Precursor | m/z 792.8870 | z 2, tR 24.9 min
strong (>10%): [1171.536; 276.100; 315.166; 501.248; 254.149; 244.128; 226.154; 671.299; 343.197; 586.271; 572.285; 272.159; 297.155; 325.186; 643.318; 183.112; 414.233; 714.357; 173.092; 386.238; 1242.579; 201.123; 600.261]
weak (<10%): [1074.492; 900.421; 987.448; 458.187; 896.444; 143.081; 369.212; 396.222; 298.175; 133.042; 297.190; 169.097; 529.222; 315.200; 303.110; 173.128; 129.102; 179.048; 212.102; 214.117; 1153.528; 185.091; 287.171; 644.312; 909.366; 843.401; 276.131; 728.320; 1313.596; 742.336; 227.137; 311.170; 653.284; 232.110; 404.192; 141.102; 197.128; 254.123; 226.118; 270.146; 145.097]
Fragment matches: 133.04: imm(C(cam)) | 141.10: internal-AP-CO | 143.08: internal-AA | 145.10: internal-TA-CO | 169.10: internal-AP | 173.09: internal-TA | 173.13: a2 | 179.05: y1 | 183.11: b2-H2O | 185.09: internal-PS | 201.12: b2 | 214.12: internal-AAA | 226.12: internal-TAA-H2O | 226.15: internal-PK | 244.13: internal-TAA | 254.15: b3-H2O | 272.16: b3 | 276.10: y2 | 297.19: internal-APK | 311.17: internal-AAAP | 315.17: internal-TAAA | 315.20: a4 | 325.19: b4-H2O | 343.20: b4 | 386.24: a5 | 396.22: b5-H2O | 404.19: y3 | 414.23: b5 | 458.19: internal-PSSGE | 501.25: y4 | 529.22: internal-PSSGEA | 572.29: y5 | 586.27: y12++ | 643.32: y6 | 714.36: y7 | 843.40: y8 | 900.42: y9 | 987.45: y10 | 1074.49: y11 | 1153.53: y12-H2O | 1171.54: y12 | 1242.58: y13
Candidate sequences:
1) VTAAAPSSGEAAAPKPC[+57.0215]: confident
PTMs: carbamidomethylation on C17
Calculated monoisotopic mass: 1583.7614 Da
Precursor error: -1.2 ppm
Explained intensity: 84%
Bonds covered: 15 of 16
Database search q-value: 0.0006
Protein: Ketosynthase family 3 (KS3) domain-containing protein (PANT1444_LOCUS18837, A0A7S0NDG9)
Organism: Phaeocystis antarctica
Precursor neutral mass: 1583.759 Da
Termini: one end was not made by the enzyme
Stretches of unproven order: V1-T2

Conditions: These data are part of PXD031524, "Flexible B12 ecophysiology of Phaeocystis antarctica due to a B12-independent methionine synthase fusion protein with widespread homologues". The biological material was derived from Phaeocystis antarctica. Proteins were proteolysed with trypsin. The instrument used was Q Exactive.